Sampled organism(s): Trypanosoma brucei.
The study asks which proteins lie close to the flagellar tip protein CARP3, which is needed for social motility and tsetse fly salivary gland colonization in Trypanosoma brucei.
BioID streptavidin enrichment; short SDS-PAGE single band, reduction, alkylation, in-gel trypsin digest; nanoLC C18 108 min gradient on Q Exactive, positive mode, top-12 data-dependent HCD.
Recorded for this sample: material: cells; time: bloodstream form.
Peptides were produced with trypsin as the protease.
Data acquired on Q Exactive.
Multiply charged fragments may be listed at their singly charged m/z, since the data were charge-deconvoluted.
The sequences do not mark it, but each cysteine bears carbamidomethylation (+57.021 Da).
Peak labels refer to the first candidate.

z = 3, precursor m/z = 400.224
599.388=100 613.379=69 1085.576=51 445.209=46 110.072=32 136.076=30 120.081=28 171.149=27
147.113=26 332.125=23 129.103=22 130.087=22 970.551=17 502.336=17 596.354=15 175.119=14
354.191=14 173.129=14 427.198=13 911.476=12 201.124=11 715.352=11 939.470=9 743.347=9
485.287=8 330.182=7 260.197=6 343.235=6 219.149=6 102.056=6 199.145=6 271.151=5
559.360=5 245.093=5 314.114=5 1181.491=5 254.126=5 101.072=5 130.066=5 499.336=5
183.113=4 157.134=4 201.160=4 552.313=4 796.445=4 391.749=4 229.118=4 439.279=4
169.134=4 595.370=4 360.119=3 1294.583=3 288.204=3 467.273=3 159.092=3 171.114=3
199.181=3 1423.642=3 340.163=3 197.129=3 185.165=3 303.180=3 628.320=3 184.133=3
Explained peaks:
* 120.081 = immonium F
* 129.103 = y1-H2O
* 130.087 = y1-NH3
* 147.113 = y1
* 201.124 = a2
* 229.118 = b2
* 343.235 = y3
* 360.119 = int. DN(-17.03)F
* 467.273 = int. NRPV
* 499.336 = y4
* 596.354 = y5-NH3
* 613.379 = y5
* 970.551 = y8
* 1085.576 = y9
Call: LDN(-17.03)FINRPVK [0.70]; alternatively something else [0.30]